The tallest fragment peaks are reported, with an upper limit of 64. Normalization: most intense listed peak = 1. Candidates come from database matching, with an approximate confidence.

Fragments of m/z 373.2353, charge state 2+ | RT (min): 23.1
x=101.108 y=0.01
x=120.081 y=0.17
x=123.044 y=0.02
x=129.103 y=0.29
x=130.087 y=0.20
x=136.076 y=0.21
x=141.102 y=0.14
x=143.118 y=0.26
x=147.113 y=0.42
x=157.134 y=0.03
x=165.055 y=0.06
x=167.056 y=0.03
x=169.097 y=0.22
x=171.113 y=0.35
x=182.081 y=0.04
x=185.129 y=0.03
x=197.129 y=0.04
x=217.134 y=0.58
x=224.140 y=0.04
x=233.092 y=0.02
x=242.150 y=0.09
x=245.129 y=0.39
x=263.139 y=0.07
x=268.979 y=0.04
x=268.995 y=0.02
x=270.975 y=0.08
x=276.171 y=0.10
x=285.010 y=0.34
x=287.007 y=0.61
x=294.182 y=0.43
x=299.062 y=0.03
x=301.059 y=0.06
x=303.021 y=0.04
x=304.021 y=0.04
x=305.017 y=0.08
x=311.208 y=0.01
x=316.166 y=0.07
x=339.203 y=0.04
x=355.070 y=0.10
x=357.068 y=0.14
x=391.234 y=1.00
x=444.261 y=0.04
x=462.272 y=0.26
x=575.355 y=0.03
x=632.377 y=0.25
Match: IGIAPFK
Match confidence: very high
Calculated monoisotopic mass: 744.4534 Da
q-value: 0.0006
Measured neutral mass: 744.456 Da
Fragment annotation:
- 147.113: y1
- 294.182: y2
- 391.234: y3
- 462.272: y4
- 575.355: y5
- 632.377: y6
- 171.113: b2
- 129.103: y1-H2O
- 130.087: y1-NH3
- 276.171: y2-H2O
- 444.261: y4-H2O
- 143.118: a2
- 141.102: internal AP-CO
- 157.134: internal IA-CO
- 169.097: internal AP
- 185.129: internal IA
- 217.134: internal PF-CO
- 242.150: internal GIA
- 245.129: internal PF
- 316.166: internal APF
- 339.203: internal GIAP
- 101.108: Imm-K
- 120.081: Imm-F

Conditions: The digestion used trypsin. Acquisition was done on Q Exactive.